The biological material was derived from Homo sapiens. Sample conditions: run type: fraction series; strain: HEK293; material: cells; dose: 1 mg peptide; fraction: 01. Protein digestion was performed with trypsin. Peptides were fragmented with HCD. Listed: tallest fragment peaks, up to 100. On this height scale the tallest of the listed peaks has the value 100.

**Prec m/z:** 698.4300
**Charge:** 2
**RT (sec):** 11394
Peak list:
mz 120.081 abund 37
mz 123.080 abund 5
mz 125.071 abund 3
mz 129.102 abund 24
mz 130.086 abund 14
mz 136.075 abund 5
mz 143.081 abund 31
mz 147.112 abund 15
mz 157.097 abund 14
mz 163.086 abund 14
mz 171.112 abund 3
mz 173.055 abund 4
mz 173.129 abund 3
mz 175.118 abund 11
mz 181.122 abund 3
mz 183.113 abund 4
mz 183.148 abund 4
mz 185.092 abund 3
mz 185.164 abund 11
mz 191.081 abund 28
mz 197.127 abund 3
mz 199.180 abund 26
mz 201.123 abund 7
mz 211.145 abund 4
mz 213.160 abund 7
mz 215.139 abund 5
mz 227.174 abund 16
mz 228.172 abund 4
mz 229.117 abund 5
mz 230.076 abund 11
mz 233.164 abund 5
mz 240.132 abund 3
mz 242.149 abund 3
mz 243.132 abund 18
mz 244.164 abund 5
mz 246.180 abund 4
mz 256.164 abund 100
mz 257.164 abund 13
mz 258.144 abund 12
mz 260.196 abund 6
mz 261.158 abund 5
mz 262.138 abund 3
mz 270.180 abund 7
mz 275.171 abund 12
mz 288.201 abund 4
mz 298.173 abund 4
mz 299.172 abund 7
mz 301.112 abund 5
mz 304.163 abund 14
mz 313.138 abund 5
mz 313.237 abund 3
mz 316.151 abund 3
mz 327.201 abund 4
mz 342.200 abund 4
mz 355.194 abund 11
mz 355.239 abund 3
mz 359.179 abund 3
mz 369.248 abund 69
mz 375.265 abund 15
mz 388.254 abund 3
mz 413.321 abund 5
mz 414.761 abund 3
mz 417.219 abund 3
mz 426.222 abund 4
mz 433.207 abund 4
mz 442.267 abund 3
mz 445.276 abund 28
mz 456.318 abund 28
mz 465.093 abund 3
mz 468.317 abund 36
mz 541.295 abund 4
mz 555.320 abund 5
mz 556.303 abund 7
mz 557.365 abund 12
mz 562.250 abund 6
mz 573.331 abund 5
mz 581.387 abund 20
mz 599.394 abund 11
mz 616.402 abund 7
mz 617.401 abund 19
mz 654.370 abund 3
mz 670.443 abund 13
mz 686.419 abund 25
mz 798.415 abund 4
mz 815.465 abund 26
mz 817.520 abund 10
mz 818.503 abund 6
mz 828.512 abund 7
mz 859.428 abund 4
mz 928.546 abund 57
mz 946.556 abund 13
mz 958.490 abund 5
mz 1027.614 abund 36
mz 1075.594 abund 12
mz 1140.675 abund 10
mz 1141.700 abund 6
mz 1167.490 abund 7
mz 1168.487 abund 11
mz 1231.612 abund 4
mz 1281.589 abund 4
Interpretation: [+43.0058]-VLLVLELQGLQK
Estimated confidence: very high, 99%
Formula: C64H114N16O18 | Theoretical neutral mass: 1394.8497 Da | Precursor error: -3.0 ppm | Intensity explained: 53% | Species: Homo sapiens | Residues whose order the peaks leave open: none
Marked peaks: y1-H2O at 129.102, y1-NH3 at 130.086, b1 at 143.081, y1 at 147.112, int. GL at 171.112, int. LV-CO at 185.164, int. LL-CO at 199.180, int. LV at 213.160, int. LE-CO at 215.139, int. LL at 227.174, a2 at 228.172, int. LQ at 242.149, int. LE at 243.132, b2 at 256.164, y2-NH3 at 258.144, y2 at 275.171, int. LQG at 299.172, int. VLE at 342.200, b3 at 369.248, y3 at 388.254, y4 at 445.276, b4 at 468.317, y5-NH3 at 556.303, y5 at 573.331, y6 at 686.419, y7 at 815.465, y8 at 928.546, y9 at 1027.614